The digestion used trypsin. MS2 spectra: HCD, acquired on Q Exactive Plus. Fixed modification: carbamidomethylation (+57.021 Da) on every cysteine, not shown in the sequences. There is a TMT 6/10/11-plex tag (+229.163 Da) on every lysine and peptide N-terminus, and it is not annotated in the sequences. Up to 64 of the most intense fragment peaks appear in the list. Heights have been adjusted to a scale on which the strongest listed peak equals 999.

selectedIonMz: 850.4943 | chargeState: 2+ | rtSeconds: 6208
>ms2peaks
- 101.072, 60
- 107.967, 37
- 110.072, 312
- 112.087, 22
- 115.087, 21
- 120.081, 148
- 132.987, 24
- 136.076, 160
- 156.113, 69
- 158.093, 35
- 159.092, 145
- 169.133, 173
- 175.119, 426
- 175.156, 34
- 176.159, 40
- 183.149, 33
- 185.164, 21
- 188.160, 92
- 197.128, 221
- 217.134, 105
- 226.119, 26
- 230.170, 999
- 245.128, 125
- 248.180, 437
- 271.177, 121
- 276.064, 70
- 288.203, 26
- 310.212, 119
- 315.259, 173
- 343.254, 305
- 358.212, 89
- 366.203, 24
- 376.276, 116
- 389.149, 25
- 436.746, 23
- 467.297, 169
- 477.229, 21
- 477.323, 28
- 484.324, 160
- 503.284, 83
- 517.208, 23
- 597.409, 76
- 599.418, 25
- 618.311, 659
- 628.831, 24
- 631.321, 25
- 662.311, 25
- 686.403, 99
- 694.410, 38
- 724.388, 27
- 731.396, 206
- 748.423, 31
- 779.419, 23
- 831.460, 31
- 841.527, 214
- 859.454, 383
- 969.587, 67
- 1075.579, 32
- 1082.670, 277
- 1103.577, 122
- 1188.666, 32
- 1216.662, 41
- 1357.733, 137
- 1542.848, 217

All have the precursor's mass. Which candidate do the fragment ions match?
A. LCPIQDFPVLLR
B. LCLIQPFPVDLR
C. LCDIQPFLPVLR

The peptide is LCDIQPFLPVLR (C). Totals of matched b and y ions: 7 for A, 5 for B and 15 for C.

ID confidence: very likely
Fragment annotation: 101.072 -> imm(Q) | 112.087 -> imm(R-NH3) | 120.081 -> imm(F) | 158.093 -> y1-NH3 | 169.133 -> internal-PV-CO | 175.119 -> y1 | 197.128 -> internal-PV | 217.134 -> internal-PF-CO | 226.119 -> internal-QP | 230.170 -> tag ion | 245.128 -> internal-PF | 271.177 -> y2-NH3 | 276.064 -> internal-CD | 288.203 -> y2 | 310.212 -> internal-LPV | 315.259 -> a1 | 343.254 -> b1 | 358.212 -> internal-PFL | 389.149 -> internal-CDI | 467.297 -> y4-NH3 | 484.324 -> y4 | 503.284 -> b2 | 517.208 -> internal-CDIQ | 597.409 -> y5 | 618.311 -> b3 | 731.396 -> b4 | 831.460 -> a5 | 841.527 -> y7 | 859.454 -> b5 | 969.587 -> y8 | 1075.579 -> a7 | 1082.670 -> y9 | 1103.577 -> b7 | 1188.666 -> a8 | 1216.662 -> b8 | 1357.733 -> y11